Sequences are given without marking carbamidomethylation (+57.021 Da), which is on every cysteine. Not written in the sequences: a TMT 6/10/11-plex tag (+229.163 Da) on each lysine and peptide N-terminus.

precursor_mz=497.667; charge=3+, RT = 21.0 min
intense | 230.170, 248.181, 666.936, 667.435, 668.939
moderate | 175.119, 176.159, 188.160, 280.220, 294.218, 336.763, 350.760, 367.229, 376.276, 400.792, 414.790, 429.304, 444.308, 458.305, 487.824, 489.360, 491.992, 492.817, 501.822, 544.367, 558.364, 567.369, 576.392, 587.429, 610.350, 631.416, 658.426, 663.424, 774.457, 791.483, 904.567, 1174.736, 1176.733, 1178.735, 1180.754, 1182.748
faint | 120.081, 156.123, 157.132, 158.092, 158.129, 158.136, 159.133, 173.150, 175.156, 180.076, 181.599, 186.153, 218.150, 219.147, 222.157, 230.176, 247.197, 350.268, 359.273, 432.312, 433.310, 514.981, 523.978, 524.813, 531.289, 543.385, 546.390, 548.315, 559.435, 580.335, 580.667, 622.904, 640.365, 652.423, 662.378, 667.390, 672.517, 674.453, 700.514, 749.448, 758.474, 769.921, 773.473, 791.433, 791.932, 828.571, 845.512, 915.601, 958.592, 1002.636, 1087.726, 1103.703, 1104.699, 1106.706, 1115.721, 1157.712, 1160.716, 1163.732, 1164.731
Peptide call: KLQSSLK
Assignment confidence: 99%
Modifications: only the fixed ones
Theoretical neutral mass: 1489.9800 Da
Explained intensity: 32%
Cleavages seen: 6 of 6
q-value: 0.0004
Interpreted peaks:
- 230.170: cleaved tag
- 294.218: b1^2+
- 350.760: b2^2+
- 376.276: y1
- 414.790: b3^2+
- 458.305: b4^2+
- 489.360: y2
- 491.992: precursor-NH3^3+
- 492.817: b5-H2O^2+
- 501.822: b5^2+
- 558.364: b6^2+
- 559.435: a1
- 576.392: y3
- 587.429: b1
- 663.424: y4
- 672.517: a2
- 700.514: b2
- 773.473: y5-H2O
- 774.457: y5-NH3
- 791.483: y5
- 828.571: b3
- 904.567: y6
- 915.601: b4
- 1002.636: b5
- 1087.726: a6
- 1115.721: b6

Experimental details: Species: Rattus norvegicus. The sample: material: whole brain. Digestion of the proteins employed trypsin. Acquisition: HCD on Orbitrap Fusion.